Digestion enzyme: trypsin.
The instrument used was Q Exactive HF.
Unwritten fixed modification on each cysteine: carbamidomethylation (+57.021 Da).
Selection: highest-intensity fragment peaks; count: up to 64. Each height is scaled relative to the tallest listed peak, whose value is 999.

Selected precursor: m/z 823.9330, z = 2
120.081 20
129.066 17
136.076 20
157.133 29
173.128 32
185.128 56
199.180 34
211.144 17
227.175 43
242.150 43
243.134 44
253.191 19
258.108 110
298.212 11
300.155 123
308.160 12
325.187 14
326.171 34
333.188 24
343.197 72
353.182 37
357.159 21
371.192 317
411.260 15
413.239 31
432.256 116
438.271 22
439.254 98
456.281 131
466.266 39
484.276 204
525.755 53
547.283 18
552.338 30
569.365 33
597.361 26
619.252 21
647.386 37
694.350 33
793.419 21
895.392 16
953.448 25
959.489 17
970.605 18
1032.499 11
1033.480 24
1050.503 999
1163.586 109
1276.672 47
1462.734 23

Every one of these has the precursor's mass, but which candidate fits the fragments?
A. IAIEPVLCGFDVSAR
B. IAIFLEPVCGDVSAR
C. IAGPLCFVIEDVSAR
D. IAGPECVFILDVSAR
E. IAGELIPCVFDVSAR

Option: E; peptide: IAGELIPCVFDVSAR. The b and y ions that match come to 7 for A, 6 for B, 6 for C, 6 for D and 16 for E.

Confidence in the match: secure, 99%
Peaks accounted for: 120.081 is imm. F; 129.066 is int AG; 157.133 is a2; 185.128 is b2; 199.180 is int LI-CO; 211.144 is int IP; 227.175 is int LI; 242.150 is b3; 243.134 is int EL; 258.108 is int AGE; 300.155 is int GEL; 333.188 is y3; 343.197 is a4; 353.182 is b4-H2O; 357.159 is int PCV; 371.192 is b4; 413.239 is int GELI; 432.256 is y4; 456.281 is a5; 466.266 is b5-H2O; 484.276 is b5; 525.755 is y9++; 547.283 is y5; 569.365 is a6; 597.361 is b6; 619.252 is int PCVFD; 694.350 is y6; 793.419 is y7; 953.448 is y8; 1032.499 is y9-H2O; 1033.480 is y9-NH3; 1050.503 is y9; 1163.586 is y10; 1276.672 is y11; 1462.734 is y13